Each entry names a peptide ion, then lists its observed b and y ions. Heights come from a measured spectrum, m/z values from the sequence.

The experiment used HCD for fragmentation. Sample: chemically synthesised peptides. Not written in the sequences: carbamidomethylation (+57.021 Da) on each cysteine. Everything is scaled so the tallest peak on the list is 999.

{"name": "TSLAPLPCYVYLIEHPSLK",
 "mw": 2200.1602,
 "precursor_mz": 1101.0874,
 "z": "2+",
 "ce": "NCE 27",
 "data": [[302.171, 420, "b3"], [373.208, 430, "b4"], [444.282, 250, "y4"], [470.261, 170, "b5"], [581.341, 150, "y5"], [583.345, 200, "b6"], [710.383, 130, "y6"], [809.919, 999, "y13²⁺"], [823.467, 80, "y7"], [914.987, 829, "y15²⁺"], [936.551, 80, "y8"], [950.505, 220, "y16²⁺"], [1007.048, 80, "y17²⁺"], [1099.615, 180, "y9"], [1198.683, 90, "y10"], [1361.746, 80, "y11"], [1618.830, 839, "y13"], [1620.834, 270, "b14"], [1828.967, 430, "y15"]]}

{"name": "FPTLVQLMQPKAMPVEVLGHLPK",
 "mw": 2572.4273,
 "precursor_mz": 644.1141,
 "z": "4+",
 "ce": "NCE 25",
 "data": [[244.166, 285, "y2"], [245.128, 571, "b2"], [332.711, 143, "y6²⁺"], [382.245, 285, "y7²⁺"], [446.766, 143, "y8²⁺"], [459.260, 143, "b4"], [494.309, 143, "y4"], [544.827, 285, "y10²⁺"], [551.330, 999, "y5"], [592.328, 143, "y16³⁺"], [664.414, 571, "y6"], [672.709, 428, "y18³⁺"], [677.881, 285, "b12²⁺"], [705.732, 856, "y19³⁺"], [743.401, 428, "b13²⁺"], [758.439, 285, "y14²⁺"], [763.482, 571, "y7"], [777.109, 428, "y21³⁺"], [809.460, 428, "y22³⁺"], [809.781, 285, "b22³⁺"], [841.462, 285, "b15²⁺"], [887.989, 285, "y16²⁺"], [892.525, 428, "y8"], [905.983, 714, "b16²⁺"], [930.512, 285, "b8"], [955.518, 285, "b17²⁺"], [1058.570, 285, "b9"], [1088.646, 143, "y10"]]}

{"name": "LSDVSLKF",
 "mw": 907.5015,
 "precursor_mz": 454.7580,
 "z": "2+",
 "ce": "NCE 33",
 "data": [[166.086, 769, "y1"], [201.123, 430, "b2"], [294.181, 999, "y2"], [316.150, 300, "b3"], [407.265, 210, "y3"], [415.219, 60, "b4"], [494.297, 420, "y4"], [502.251, 130, "b5"], [593.366, 300, "y5"], [708.393, 490, "y6"], [795.425, 889, "y7"]]}

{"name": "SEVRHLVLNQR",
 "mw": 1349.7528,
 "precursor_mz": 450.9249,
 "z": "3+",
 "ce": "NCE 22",
 "data": [[175.119, 40, "y1"], [217.082, 90, "b2"], [265.656, 20, "y4²⁺"], [303.178, 20, "y2"], [305.159, 160, "b5²⁺"], [315.190, 40, "y5²⁺"], [361.701, 659, "b6²⁺"], [371.732, 80, "y6²⁺"], [411.235, 669, "b7²⁺"], [417.220, 270, "y3"], [440.262, 20, "y7²⁺"], [467.777, 80, "b8²⁺"], [472.251, 20, "b4"], [518.312, 90, "y8²⁺"], [524.799, 30, "b9²⁺"], [530.305, 999, "y4"], [567.846, 490, "y9²⁺"], [588.828, 10, "b10²⁺"], [609.310, 460, "b5"], [629.373, 460, "y5"], [632.368, 60, "y10²⁺"], [722.394, 150, "b6"], [742.457, 60, "y6"], [821.463, 40, "b7"]]}

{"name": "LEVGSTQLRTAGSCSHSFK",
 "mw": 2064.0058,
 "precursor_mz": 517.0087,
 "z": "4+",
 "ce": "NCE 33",
 "data": [[147.113, 140, "y1"], [243.134, 589, "b2"], [294.181, 60, "y2"], [342.202, 20, "b3"], [381.213, 130, "y3"], [426.687, 20, "y7²⁺"], [455.198, 20, "y8²⁺"], [490.716, 20, "y9²⁺"], [518.272, 50, "y4"], [527.260, 80, "y14³⁺"], [556.270, 70, "y15³⁺"], [575.278, 50, "y16³⁺"], [605.304, 70, "y5"], [608.300, 20, "y17³⁺"], [619.291, 120, "y11²⁺"], [675.833, 220, "y12²⁺"], [730.862, 60, "b14²⁺"], [739.862, 240, "y13²⁺"], [765.335, 50, "y6"], [790.386, 300, "y14²⁺"], [833.902, 290, "y15²⁺"], [852.367, 20, "y7"], [862.413, 999, "y16²⁺"], [909.388, 130, "y8"], [1081.473, 20, "y10"]]}

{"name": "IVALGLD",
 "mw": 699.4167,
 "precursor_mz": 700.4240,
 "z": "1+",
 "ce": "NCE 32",
 "data": [[213.160, 450, "b2"], [247.129, 140, "y2"], [284.197, 999, "b3"], [304.150, 100, "y3"], [397.281, 60, "b4"], [417.234, 120, "y4"], [454.302, 190, "b5"], [488.271, 60, "y5"], [567.386, 20, "b6"]]}

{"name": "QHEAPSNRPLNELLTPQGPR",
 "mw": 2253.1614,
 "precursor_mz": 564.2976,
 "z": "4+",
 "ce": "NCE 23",
 "data": [[277.656, 555, "y5²⁺"], [328.180, 139, "y6²⁺"], [329.193, 83, "y3"], [457.252, 55, "y4"], [458.557, 111, "b12³⁺"], [554.305, 999, "y5"], [567.629, 83, "b15³⁺"], [622.810, 83, "b11²⁺"], [655.352, 500, "y6"], [687.331, 611, "b12²⁺"], [743.873, 583, "b13²⁺"], [768.436, 278, "y7"], [800.416, 389, "b14²⁺"], [850.939, 111, "b15²⁺"]]}

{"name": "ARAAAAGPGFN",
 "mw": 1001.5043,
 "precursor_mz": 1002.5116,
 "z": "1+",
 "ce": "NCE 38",
 "data": [[133.061, 156, "y1"], [228.146, 428, "b2"], [280.129, 350, "y2"], [299.183, 234, "b3"], [337.151, 91, "y3"], [370.220, 234, "b4"], [434.203, 999, "y4"], [441.257, 272, "b5"], [491.225, 623, "y5"], [512.294, 246, "b6"], [562.262, 91, "y6"], [569.315, 298, "b7"], [633.299, 26, "y7"], [666.368, 26, "b8"], [723.390, 117, "b9"], [870.458, 156, "b10"]]}